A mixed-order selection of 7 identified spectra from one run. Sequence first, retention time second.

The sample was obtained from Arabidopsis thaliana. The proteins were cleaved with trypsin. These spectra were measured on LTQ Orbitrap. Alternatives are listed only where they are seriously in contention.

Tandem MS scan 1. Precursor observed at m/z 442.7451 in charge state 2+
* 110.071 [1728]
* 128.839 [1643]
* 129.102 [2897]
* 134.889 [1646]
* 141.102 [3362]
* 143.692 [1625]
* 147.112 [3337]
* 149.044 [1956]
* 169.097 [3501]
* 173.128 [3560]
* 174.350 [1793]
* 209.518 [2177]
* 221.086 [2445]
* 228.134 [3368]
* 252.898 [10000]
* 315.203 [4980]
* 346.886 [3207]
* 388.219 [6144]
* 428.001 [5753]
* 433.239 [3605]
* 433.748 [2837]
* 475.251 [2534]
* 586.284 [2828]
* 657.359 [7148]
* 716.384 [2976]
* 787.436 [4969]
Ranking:
1. PAIQSPSGK: confident
Labelled peaks: 129.102 y1-H2O; 141.102 a2; 147.112 y1; 169.097 b2; 388.219 y4; 433.748 parent-H2O++; 475.251 y5; 586.284 y6-NH3; 716.384 y7; 787.436 y8
RT (min): 32.5

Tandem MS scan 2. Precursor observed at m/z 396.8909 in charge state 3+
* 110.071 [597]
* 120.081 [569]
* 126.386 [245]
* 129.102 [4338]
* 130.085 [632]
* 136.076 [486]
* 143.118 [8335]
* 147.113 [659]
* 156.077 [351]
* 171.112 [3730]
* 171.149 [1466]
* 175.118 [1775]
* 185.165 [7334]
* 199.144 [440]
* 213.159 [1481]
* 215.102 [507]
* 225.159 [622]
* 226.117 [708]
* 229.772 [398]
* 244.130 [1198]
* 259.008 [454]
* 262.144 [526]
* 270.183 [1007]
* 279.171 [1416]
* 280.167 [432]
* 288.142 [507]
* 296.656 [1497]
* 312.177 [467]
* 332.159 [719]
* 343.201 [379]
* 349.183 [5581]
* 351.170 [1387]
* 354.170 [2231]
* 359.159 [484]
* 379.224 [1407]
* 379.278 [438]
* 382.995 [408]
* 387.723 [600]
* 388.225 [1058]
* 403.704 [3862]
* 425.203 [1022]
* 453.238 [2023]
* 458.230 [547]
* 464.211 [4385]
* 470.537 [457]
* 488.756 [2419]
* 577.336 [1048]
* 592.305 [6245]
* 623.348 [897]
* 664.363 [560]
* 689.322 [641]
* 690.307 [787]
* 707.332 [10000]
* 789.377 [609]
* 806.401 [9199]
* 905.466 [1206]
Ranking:
1. LVAVVDKDSSR: confident
Labelled peaks: 143.118 int. VA-CO; 171.112 int. VA; 171.149 int. VV-CO; 175.118 y1; 185.165 a2; 199.144 int. VV; 213.159 b2; 215.102 int. VD; 244.130 int. DK; 270.183 int. VAV; 288.142 y5-NH3++; 296.656 y5++; 332.159 y3-NH3; 349.183 y3; 354.170 y6++; 359.159 int. DKD; 403.704 y7++; 453.238 y8++; 464.211 y4; 488.756 y9++; 592.305 y5; 689.322 y6-H2O; 690.307 y6-NH3; 707.332 y6; 789.377 y7-NH3; 806.401 y7; 905.466 y8
RT (min): 39.9

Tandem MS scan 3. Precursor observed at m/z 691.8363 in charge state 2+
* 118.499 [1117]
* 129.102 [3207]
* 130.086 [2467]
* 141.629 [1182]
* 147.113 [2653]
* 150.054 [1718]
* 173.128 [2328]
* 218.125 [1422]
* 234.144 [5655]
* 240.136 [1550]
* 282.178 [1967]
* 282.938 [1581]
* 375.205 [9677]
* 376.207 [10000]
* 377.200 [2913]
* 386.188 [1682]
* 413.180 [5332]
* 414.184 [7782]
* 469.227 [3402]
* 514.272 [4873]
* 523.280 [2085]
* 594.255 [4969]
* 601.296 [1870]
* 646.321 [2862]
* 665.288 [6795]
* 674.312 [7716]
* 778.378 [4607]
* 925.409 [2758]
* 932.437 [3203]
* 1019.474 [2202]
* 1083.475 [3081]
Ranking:
1. LSVSAM(+15.99)LAGM(+15.99)DQK: confident
Labelled peaks: 129.102 y1-H2O; 130.086 y1-NH3; 147.113 y1; 173.128 a2; 282.178 b3-H2O; 594.255 y5; 601.296 y6-CH4SO; 665.288 y6; 778.378 y7; 925.409 y8; 1019.474 y10-CH4SO; 1083.475 y10
RT (min): 56.1

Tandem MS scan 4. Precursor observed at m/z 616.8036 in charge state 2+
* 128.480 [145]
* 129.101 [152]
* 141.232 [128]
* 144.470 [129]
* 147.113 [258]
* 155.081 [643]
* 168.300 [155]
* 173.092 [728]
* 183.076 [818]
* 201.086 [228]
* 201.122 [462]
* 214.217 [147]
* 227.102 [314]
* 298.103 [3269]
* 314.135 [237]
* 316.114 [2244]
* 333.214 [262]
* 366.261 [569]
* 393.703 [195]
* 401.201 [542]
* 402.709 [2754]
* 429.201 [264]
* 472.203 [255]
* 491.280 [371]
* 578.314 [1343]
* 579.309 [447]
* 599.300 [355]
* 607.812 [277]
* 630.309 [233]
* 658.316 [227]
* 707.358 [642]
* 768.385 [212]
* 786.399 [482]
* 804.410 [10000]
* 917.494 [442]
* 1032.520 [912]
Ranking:
1. EADLPESGTSVK: confident
Labelled peaks: 129.101 y1-H2O; 147.113 y1; 173.092 a2; 183.076 b2-H2O; 201.086 b2; 227.102 int. PE; 298.103 b3-H2O; 314.135 int. PES; 316.114 b3; 333.214 y3; 393.703 y8-H2O++; 401.201 a4; 402.709 y8++; 429.201 b4; 472.203 int. PESGT; 491.280 y5; 578.314 y6; 707.358 y7; 786.399 y8-H2O; 804.410 y8; 917.494 y9; 1032.520 y10
RT (min): 44.1

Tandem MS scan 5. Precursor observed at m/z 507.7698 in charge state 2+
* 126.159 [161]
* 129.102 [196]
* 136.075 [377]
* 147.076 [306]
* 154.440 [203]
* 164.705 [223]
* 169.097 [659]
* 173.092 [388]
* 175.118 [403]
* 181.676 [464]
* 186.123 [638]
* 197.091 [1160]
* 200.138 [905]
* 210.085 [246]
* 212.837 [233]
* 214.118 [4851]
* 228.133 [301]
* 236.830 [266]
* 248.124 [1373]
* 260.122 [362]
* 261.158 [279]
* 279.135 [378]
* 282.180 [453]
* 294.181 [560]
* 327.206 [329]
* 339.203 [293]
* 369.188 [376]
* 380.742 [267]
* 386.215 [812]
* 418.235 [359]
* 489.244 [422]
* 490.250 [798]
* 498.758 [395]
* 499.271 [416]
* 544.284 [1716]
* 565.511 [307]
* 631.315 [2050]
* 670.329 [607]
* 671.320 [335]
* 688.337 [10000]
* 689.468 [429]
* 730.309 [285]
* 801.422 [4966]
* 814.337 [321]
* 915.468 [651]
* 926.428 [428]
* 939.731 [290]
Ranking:
1. VNIGSGTPNR: confident
Labelled peaks: 175.118 y1; 186.123 a2; 197.091 b2-NH3; 200.138 int. NI-CO; 214.118 b2; 228.133 int. NI; 327.206 b3; 369.188 y3-NH3; 386.215 y3; 498.758 parent-H2O++; 544.284 y5; 631.315 y6; 670.329 y7-H2O; 671.320 y7-NH3; 688.337 y7; 801.422 y8; 915.468 y9
RT (min): 37.7

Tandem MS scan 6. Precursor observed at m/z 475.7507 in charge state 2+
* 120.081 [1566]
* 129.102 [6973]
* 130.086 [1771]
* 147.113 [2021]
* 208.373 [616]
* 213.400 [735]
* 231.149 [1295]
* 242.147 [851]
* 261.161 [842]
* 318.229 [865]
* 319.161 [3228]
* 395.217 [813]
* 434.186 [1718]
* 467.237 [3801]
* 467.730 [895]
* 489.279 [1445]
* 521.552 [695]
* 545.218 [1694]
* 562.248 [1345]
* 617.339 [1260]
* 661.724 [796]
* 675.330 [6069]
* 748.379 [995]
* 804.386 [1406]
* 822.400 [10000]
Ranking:
1. KFLQDGDK: confident
Labelled peaks: 120.081 imm F; 129.102 y1-H2O; 130.086 y1-NH3; 147.113 y1; 261.161 int. FL; 319.161 y3; 434.186 y4; 467.237 parent-NH3++; 545.218 y5-NH3; 562.248 y5; 675.330 y6; 804.386 b7; 822.400 y7
RT (min): 32.5

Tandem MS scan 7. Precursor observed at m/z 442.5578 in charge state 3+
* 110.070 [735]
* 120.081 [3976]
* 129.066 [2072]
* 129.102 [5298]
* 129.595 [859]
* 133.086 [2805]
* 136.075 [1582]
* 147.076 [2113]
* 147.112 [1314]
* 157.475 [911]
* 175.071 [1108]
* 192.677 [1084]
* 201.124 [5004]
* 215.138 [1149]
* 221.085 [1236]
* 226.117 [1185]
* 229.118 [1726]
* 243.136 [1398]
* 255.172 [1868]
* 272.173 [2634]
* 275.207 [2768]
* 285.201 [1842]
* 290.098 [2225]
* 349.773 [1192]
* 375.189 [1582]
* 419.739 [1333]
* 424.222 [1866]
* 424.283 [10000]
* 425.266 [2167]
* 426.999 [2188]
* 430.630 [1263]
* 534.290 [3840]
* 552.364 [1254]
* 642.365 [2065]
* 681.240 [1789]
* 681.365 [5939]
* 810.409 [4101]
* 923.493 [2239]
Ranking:
1. SSDIIEFGSDKK: confident
Labelled peaks: 120.081 imm F; 129.102 y1-H2O; 129.595 y2-NH3++; 147.076 a2; 147.112 y1; 175.071 b2; 275.207 y2; 290.098 b3; 534.290 y5; 681.365 y6; 810.409 y7; 923.493 y8
RT (min): 56.0